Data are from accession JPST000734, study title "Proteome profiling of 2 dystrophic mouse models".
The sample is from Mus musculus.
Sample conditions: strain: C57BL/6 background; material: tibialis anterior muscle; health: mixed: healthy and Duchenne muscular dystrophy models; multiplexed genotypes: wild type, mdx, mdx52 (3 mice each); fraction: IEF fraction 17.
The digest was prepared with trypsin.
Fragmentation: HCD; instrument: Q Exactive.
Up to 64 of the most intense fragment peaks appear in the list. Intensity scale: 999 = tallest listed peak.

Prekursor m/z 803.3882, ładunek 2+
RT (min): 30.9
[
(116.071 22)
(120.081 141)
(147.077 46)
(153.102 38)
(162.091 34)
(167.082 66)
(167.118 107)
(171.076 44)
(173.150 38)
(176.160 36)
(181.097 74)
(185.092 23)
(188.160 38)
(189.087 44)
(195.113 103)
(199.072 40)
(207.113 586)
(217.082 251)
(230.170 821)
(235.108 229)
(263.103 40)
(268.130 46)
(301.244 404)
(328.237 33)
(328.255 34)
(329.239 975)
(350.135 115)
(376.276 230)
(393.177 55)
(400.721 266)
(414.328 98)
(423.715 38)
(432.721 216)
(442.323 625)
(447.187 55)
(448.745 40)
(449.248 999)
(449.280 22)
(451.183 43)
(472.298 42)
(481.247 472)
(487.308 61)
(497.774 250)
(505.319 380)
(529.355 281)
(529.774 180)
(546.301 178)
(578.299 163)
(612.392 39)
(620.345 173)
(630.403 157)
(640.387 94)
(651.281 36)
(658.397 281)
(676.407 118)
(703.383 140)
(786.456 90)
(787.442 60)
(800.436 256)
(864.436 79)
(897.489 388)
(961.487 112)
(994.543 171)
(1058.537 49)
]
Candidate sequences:
1. SFDTPPPPM(ox)DEK(tmt) (85%)
2. SFDTPPPP(ox)MDEK(tmt) (10%)
The peaks do not settle the modification site.
Mods: oxidation on M9 and a TMT 6/10/11-plex tag on K12
Calculated monoisotopic mass: 1604.7595 Da
Precursor error: +1.5 ppm
Matched intensity: 55%
Bond coverage: 9 of 11
Peak identities (best match): 376.28 y_1 +K(tmt); 505.32 y_2 +E; 620.35 y_3 +D; 864.44 y_5 +PM(ox); 961.49 y_6 +P; 481.25 y_6++; 1058.54 y_7 +P; 529.77 y_7++; 578.30 y_8++ +P; 235.11 b_2 +SF; 350.14 b_3 +D; 451.18 b_4 +T; 487.31 y_2-H2O; 703.38 y_4-CH4SO; 800.44 y_5-CH4SO; 897.49 y_6-CH4SO; 449.25 y_6-CH4SO++; 994.54 y_7-CH4SO; 497.77 y_7-CH4SO++; 546.30 y_8-CH4SO++; 207.11 a_2; 651.28 int PPPPM(ox)D; 120.08 immonium F; 230.17 tag ion